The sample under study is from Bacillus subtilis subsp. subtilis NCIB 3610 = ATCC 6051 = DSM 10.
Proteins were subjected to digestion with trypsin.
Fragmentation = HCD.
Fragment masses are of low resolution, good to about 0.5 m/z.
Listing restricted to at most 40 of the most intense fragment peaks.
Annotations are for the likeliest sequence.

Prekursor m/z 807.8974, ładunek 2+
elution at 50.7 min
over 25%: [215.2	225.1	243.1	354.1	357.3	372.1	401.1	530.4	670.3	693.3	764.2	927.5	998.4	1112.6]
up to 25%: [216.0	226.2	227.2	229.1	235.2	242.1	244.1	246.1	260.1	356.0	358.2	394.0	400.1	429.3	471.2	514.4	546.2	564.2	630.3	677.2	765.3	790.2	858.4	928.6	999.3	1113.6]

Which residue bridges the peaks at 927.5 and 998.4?
The interval measures 70.9 and matches alanine (A), residue mass 71.0.

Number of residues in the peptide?
13 amino acid residues.

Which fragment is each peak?
* 401.1 = y3 +LIR
* 530.4 = y4 +E
* 693.3 = y5 +Y
* 764.2 = y6 +A
* 927.5 = y7 +Y
* 998.4 = y8 +A
* 1112.6 = y9 +N
* 243.1 = b2 +EI
* 372.1 = b3 +E
* 225.1 = b2-H2O
* 354.1 = b3-H2O
* 670.3 = b6-H2O
* 215.2 = a2
* 765.3 = y6 13C
* 928.6 = y7 13C
* 999.3 = y8 13C
* 1113.6 = y9 13C

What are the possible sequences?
{"EIEMNAYAYELIR": 0.99}

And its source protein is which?
Uncharacterized protein YslB (yslB, P42955), residues 14 to 26.